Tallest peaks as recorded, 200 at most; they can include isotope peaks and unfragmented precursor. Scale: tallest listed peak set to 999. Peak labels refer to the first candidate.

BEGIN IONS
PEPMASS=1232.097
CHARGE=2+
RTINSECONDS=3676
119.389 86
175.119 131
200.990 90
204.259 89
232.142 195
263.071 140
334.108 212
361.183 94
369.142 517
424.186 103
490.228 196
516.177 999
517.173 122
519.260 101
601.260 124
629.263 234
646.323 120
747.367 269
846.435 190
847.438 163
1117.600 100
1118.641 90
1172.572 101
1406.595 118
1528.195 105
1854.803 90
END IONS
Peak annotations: 516.177: b5-NH3 | 369.142: b4-NH3 | 747.367: y7 | 629.263: b6-NH3 | 334.108: internal ADM[Oxidation] | 490.228: y4 | 232.142: y2 | 846.435: y8 | 847.438: y8 iso1 | 263.071: internal DM[Oxidation] | 175.119: y1 | 646.323: y6 | 1117.600: y11 | 361.183: y3
Interpretation: QAADM[Oxidation]ILLDDN[Ammonia-loss]FASIVTGVEEGR
Reliability: 0.30
Runners-up: Q[Ammonia-loss]AADM[Oxidation]ILLDDNFASIVTGVEEGR 0.25
Same sequence; the site is what is uncertain.

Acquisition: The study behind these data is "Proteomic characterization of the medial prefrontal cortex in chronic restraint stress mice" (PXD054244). The sample analysed here came from Mus musculus. Conditions of this sample: material: medial prefrontal cortex. The digest was prepared with trypsin. Instrument for these spectra: Orbitrap Fusion Lumos.